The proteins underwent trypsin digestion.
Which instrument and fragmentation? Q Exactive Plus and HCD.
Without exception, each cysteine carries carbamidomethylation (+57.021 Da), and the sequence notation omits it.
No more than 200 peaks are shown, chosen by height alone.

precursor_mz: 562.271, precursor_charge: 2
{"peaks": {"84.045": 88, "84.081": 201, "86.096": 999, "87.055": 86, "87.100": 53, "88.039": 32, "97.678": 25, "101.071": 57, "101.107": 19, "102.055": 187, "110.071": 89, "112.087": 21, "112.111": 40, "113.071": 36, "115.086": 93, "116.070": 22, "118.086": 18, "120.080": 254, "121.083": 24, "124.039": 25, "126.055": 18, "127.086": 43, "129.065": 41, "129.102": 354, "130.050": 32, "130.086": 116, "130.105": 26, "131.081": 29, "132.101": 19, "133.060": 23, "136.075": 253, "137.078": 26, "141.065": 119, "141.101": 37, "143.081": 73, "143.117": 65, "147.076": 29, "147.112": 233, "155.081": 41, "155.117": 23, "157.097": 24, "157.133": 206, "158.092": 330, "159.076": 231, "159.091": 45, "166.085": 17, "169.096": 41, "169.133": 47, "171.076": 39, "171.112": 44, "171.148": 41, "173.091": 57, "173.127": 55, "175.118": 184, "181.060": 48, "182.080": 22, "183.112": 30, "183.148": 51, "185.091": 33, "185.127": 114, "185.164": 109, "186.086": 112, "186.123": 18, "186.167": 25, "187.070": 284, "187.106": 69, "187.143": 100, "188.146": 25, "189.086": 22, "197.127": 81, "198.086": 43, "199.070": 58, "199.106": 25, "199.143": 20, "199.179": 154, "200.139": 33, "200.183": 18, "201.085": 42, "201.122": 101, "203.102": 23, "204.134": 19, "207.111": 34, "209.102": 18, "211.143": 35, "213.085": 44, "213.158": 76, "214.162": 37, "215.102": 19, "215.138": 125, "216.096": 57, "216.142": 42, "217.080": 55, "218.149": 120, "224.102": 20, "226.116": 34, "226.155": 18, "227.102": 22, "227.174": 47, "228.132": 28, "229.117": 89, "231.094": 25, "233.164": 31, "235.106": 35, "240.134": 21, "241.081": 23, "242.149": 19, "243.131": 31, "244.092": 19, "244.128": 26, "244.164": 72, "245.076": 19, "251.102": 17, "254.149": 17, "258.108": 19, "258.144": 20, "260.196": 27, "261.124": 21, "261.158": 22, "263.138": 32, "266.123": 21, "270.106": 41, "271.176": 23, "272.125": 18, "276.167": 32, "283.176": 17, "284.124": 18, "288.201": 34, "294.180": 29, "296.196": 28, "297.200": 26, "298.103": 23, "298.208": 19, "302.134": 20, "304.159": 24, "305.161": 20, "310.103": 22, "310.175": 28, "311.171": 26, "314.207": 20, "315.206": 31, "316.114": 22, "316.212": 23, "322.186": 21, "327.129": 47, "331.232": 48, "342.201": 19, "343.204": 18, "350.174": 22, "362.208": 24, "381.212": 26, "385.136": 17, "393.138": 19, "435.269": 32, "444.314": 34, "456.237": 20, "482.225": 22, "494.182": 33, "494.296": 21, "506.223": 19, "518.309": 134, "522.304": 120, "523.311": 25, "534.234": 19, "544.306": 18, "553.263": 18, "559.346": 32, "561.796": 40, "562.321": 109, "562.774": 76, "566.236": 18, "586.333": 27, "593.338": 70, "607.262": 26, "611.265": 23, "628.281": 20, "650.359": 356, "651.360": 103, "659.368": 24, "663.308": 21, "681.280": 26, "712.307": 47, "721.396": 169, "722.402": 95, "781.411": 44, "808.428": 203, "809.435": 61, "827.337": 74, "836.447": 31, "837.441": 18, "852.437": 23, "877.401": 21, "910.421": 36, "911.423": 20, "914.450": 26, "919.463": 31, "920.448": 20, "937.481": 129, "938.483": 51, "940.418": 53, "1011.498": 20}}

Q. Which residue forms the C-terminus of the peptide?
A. Arginine, written R.

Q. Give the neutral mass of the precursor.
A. 1122.527 Da [(m/z − 1.00728) × 2].

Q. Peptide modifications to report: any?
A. None.

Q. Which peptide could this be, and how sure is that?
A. GEESAGASFLR (99%)

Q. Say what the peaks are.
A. 84.045: imm E-H2O, 86.096: imm L/I, 87.100: imm L/I+i, 102.055: imm E, 112.087: imm R-NH3, 120.080: imm F, 121.083: imm F+i, 158.092: y1-NH3, 159.076: a2, 175.118: y1, 187.070: b2, 198.086: int. SAG-H2O, 216.096: int. SAG, 271.176: y2-NH3, 288.201: y2, 298.103: b3-H2O, 316.114: b3, 385.136: b4-H2O, 435.269: y3, 522.304: y4, 523.311: y4+i, 553.263: prec-H2O^2, 593.338: y5, 650.359: y6, 651.360: y6+i, 721.396: y7, 722.402: y7+i, 808.428: y8, 809.435: y8+i, 919.463: y9-H2O, 920.448: y9-NH3

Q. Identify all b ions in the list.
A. b2 and b3.

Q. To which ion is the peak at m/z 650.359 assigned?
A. m/z 650.359 is assigned as y6, that is, the last 6 residues (GASFLR), charge 1+.